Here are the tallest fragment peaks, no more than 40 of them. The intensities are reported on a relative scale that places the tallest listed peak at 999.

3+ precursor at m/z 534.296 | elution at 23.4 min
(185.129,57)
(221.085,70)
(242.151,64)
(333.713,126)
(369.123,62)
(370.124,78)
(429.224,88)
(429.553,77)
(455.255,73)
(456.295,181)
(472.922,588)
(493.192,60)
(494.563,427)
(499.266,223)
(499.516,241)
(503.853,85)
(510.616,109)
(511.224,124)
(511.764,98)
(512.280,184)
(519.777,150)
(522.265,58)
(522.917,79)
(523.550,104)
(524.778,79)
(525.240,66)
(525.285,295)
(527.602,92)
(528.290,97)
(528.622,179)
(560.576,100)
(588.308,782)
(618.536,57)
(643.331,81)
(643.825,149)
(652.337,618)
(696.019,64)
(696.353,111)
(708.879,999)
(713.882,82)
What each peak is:
185.129: b2
242.151: internal LQ
333.713: y5++
455.255: y7++
472.922: y11+++
510.616: y12+++
519.777: y8++
528.290: precursor-H2O+++
528.622: precursor-NH3+++
588.308: y9++
643.331: y10-H2O++
643.825: y10-NH3++
652.337: y10++
708.879: y11++
713.882: b12++
Putative IDs:
1. ALLQHENEVVHRR, probability 99%
Mods: none
Chemical formula: C68H113N25O20
Calculated monoisotopic mass: 1599.8594 Da
Share of listed intensity explained: 57%
Bonds covered: 8 of 12
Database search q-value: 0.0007
Protein: Pericentrin (Pcnt, P48725)
Residues: 1423-1435
Organism: Mus musculus
Observed mass: 1599.866 Da
Order not shown by the fragments: N7-E8, V9-R12

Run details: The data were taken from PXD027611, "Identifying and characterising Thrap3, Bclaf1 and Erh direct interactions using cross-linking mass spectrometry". The biological material was derived from Mus musculus. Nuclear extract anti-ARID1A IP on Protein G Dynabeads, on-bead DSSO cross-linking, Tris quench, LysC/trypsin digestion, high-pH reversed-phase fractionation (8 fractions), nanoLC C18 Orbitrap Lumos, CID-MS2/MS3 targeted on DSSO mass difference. Sample details: strain: mouse embryonic stem cells; material: nuclear extract; treatment: DSSO cross-linking; extract: anti-ARID1A immunoprecipitation, high-pH reversed-phase fractionated. Protease used: trypsin. For these measurements the instrument was Orbitrap Fusion Lumos and fragmentation was done by CID.